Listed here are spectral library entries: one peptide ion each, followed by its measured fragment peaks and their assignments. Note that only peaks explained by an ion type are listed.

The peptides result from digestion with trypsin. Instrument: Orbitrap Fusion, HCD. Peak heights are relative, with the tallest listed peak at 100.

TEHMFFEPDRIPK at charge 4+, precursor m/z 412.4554
147.113	59	y1
244.166	45	y2
350.146	30	b3-18
363.219	100	y6(2+)
368.157	56	b3
369.188	32	internal-PDR
418.735	25	y7-18(2+)
482.273	25	internal-PDRI
499.198	27	b4
628.378	24	y5
646.268	22	b5
725.431	89	y6
ID confidence: very high

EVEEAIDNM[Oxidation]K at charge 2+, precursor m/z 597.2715
129.102	69	y1-18
130.086	79	y1-17
147.113	98	y1
201.123	100	a2
211.108	31	b2-18
229.118	33	b2
340.150	28	b3-18
408.191	23	y3
469.193	28	b4-18
523.218	62	y4
636.302	37	y5
707.339	41	y6
965.423	33	y8
ID confidence: very high

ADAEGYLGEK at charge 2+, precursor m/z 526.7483
129.102	83	y1-18
130.086	26	y1-17
136.075	100	imm(Y)
147.113	49	y1
159.076	41	a2
187.071	48	b2
258.108	22	b3
333.177	33	y3
666.344	83	y6
777.371	34	y7-18
866.425	57	y8
ID confidence: very high